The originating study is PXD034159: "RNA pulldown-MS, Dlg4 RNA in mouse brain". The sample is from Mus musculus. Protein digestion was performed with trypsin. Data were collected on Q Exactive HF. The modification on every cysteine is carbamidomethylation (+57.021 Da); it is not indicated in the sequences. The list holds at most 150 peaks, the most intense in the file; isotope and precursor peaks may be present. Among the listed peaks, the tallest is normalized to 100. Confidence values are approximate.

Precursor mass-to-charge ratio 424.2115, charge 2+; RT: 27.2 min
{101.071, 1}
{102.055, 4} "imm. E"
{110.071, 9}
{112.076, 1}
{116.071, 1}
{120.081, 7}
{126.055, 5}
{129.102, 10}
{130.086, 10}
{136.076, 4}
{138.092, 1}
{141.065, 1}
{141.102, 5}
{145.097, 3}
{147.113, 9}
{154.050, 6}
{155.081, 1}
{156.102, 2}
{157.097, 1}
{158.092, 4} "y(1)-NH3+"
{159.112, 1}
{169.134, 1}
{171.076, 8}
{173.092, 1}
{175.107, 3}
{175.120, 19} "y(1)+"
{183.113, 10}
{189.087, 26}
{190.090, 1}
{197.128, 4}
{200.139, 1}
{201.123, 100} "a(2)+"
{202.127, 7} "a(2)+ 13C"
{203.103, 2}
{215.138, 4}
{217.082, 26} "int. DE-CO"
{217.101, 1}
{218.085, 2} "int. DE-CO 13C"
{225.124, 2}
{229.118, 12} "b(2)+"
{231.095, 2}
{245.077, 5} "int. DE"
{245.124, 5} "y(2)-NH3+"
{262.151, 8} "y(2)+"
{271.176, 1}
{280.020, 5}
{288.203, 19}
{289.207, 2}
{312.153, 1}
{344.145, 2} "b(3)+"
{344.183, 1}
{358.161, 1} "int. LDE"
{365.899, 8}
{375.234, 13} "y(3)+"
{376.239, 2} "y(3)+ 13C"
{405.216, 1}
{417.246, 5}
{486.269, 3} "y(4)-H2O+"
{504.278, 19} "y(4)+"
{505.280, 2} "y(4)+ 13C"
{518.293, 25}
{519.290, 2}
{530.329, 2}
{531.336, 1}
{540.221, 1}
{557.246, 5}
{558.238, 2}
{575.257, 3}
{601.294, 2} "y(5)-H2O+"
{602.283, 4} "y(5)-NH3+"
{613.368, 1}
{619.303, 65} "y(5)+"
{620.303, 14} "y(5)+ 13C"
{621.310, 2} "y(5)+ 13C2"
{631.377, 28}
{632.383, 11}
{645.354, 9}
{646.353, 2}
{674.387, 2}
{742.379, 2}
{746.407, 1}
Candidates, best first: {"DLDELSR": 0.99}
Molecular formula: C34H58N10O15
Mass error: +0.2 ppm
Matched intensity: 53%
Backbone bonds with an ion: 5 of 6
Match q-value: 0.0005
Precursor neutral mass: 846.408 Da
Stretches of unproven order: D1-L2